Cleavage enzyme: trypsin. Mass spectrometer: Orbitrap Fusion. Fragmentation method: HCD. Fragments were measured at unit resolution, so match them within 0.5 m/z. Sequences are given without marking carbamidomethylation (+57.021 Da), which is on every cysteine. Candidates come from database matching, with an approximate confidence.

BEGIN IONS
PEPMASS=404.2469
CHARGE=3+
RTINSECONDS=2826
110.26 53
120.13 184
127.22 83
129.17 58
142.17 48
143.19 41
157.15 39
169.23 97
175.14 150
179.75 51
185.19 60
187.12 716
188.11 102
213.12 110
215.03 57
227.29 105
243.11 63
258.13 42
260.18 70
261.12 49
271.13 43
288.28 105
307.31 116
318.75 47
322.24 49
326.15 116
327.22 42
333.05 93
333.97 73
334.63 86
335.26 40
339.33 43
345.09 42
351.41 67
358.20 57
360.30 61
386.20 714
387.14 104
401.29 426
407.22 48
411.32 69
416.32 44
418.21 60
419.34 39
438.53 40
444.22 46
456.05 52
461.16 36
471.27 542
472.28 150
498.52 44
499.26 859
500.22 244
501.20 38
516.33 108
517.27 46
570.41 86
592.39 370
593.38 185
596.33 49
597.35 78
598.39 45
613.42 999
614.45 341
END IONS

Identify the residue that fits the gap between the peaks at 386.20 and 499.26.
A difference of 113.06 is observed; it matches leucine or isoleucine (L/I), residue mass 113.08.

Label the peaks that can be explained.
129.17 = a1, 157.15 = y1-H2O, 175.14 = y1, 258.13 = b2, 288.28 = y2, 307.31 = y5++, 358.20 = a3, 386.20 = b3, 387.14 = b3 13C, 401.29 = y3, 471.27 = a4, 499.26 = b4, 500.22 = b4 13C, 516.33 = y4, 517.27 = y4 13C, 613.42 = y5, 614.45 = y5 13C

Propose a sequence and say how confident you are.
RTQIVPDLIR
Match probability: 99%

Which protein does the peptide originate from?
MxaR protein, predicted ATPase (mxaR, A0A2N9AKL9), residues 325 to 334.

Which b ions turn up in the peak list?
b2, b3 and b4.